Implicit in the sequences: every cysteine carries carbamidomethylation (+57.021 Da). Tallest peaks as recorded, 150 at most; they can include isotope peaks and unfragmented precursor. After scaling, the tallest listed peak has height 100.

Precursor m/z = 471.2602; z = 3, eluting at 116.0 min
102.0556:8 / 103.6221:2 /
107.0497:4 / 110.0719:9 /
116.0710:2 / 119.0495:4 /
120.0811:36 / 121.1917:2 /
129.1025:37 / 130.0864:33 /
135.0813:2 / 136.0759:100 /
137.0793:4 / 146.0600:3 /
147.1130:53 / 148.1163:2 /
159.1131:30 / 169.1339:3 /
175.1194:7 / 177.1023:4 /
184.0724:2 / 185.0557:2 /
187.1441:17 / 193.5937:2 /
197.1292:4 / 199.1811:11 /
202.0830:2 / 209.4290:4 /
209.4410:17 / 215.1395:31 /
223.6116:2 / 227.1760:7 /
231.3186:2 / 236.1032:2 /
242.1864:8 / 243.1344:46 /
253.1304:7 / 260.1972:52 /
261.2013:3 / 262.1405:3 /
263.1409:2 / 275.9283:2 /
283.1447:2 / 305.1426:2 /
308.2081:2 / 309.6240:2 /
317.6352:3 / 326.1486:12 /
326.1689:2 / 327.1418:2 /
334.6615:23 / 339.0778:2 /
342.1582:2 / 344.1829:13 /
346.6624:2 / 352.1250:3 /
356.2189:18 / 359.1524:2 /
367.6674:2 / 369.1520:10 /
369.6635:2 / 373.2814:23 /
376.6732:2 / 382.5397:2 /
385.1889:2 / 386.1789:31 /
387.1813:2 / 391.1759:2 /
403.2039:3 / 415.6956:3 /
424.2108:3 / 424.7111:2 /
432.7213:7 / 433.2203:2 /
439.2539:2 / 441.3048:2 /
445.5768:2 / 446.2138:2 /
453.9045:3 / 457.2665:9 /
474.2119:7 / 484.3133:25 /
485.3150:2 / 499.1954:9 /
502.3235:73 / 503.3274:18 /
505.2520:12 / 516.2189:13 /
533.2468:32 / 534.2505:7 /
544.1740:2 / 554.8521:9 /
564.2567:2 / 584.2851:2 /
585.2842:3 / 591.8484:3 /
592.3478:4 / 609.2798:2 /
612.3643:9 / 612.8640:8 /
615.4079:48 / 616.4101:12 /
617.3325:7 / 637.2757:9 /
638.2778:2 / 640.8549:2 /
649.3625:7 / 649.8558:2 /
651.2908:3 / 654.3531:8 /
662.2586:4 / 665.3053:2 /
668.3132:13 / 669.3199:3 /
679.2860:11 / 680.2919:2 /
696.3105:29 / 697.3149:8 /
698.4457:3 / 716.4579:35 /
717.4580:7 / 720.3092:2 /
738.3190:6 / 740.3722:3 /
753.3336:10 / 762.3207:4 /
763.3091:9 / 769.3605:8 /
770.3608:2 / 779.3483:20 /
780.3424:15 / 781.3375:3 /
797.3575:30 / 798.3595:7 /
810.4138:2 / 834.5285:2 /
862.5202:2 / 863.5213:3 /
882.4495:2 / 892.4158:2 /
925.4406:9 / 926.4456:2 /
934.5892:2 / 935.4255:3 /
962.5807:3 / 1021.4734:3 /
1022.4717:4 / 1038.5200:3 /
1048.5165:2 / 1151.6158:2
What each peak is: 102.0556: E immonium | 120.0811: F immonium | 129.1025: y1-H2O | 130.0864: y1-NH3 | 136.0759: Y immonium | 137.0793: Y immonium M+1 | 147.1130: y1 | 148.1163: y1 M+1 | 187.1441: y3++ | 193.5937: b3++ | 197.1292: int TI-H2O | 199.1811: int IL-CO | 202.0830: a2 | 215.1395: int TI | 227.1760: int IL | 242.1864: y2-H2O | 243.1344: int IE | 260.1972: y2 | 261.2013: y2 M+1 | 308.2081: y5++ | 326.1689: int TIE-H2O | 344.1829: int TIE | 356.2189: int IEI | 369.1520: b3-NH3 | 373.2814: y3 | 386.1789: b3 | 387.1813: b3 M+1 | 457.2665: int TIEI | 484.3133: y4-H2O | 485.3150: y4-H2O M+1 | 502.3235: y4 | 503.3274: y4 M+1 | 505.2520: a4 | 516.2189: b4-NH3 | 533.2468: b4 | 534.2505: b4 M+1 | 591.8484: y9++ | 592.3478: y9++ M+1 | 615.4079: y5 | 616.4101: y5 M+1 | 640.8549: y10-NH3++ | 649.3625: y10++ | 668.3132: a5 | 669.3199: a5 M+1 | 679.2860: b5-NH3 | 680.2919: b5-NH3 M+1 | 696.3105: b5 | 697.3149: b5 M+1 | 698.4457: y6-H2O | 716.4579: y6 | 717.4580: y6 M+1 | 769.3605: a6 | 770.3608: a6 M+1 | 779.3483: b6-H2O | 797.3575: b6 | 798.3595: b6 M+1 | 1021.4734: b8-H2O | 1022.4717: b8-H2O M+1
Peptide candidates:
* NN(deam)RFYTIEILK: high
Modifications: deamidation on N2
Elemental formula: C65H102N16O19
Theoretical neutral mass: 1410.7507 Da
Intensity explained: 72%
Source protein: Prolactin-inducible protein (PIP, P12273)
Location: 134-144
Species: Homo sapiens
Observed mass: 1410.759 Da
Residues whose order the peaks leave open: none

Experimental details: Organism of origin: Homo sapiens. The sample: material: stimulated saliva; extract: LysC and trypsin digest; method: nano-LC C18 reversed phase, Q Exactive HF, top12 DDA HCD. Proteolysis was carried out with trypsin. Fragmentation = HCD.